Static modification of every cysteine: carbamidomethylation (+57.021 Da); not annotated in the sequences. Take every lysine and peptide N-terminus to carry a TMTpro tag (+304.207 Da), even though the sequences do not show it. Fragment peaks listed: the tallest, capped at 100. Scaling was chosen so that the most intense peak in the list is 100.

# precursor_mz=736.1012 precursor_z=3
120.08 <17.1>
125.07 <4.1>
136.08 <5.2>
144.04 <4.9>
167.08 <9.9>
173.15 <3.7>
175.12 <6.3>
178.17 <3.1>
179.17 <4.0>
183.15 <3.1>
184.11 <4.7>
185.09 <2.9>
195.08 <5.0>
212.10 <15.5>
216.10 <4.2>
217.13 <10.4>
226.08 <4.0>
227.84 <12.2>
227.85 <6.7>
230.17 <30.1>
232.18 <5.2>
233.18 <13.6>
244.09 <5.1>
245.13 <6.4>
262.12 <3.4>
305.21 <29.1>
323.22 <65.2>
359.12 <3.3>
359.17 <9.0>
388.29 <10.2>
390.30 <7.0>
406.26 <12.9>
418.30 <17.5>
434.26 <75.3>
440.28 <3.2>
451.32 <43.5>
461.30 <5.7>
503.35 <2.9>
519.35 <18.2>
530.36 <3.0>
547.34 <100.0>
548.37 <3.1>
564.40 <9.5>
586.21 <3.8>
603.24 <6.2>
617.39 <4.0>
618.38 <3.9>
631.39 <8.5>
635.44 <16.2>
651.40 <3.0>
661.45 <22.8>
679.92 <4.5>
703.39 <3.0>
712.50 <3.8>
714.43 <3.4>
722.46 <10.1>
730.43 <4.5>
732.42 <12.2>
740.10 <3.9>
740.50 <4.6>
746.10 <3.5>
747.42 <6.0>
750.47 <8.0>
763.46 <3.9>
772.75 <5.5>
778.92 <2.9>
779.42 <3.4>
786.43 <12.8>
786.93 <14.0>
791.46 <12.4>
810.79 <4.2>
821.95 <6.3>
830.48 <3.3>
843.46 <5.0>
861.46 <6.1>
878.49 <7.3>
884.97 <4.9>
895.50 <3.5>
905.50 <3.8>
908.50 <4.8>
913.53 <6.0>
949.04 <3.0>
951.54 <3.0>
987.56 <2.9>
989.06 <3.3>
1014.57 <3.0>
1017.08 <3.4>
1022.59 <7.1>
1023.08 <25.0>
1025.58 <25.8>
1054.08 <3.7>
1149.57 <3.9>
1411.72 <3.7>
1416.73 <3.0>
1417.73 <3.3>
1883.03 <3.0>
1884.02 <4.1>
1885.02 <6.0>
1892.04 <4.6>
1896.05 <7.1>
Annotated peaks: 451.32 is y1 +K, 564.40 is y2 +I, 635.44 is y3 +A, 750.47 is y4 +D, 913.53 is y5 +Y, 730.43 is y7^2 +NK, 830.48 is y9^2 +AE, 418.30 is b1 +I, 547.34 is b2 +E, 618.38 is b3 +A, 747.42 is b4 +E, 861.46 is b5 +N, 786.43 is b8^2 +KYD, 821.95 is b9^2 +A, 878.49 is b10^2 +I, 843.46 is b5-18, 390.30 is a1, 519.35 is a2, 136.08 is Imm-Y, 305.21 is whole tag, 786.93 is b8^2 M+1
Ranking:
1. IEAENKYDAIK	0.99
Formula: C81[13C]21H167N17[15N]6O29
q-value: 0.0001
From protein: Structural maintenance of chromosomes protein 6 (SMC6, Q96SB8)
Measured neutral mass: 2205.282 Da

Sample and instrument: Taxon: Homo sapiens. The protein sample was treated with trypsin for digestion. Frag. method: HCD.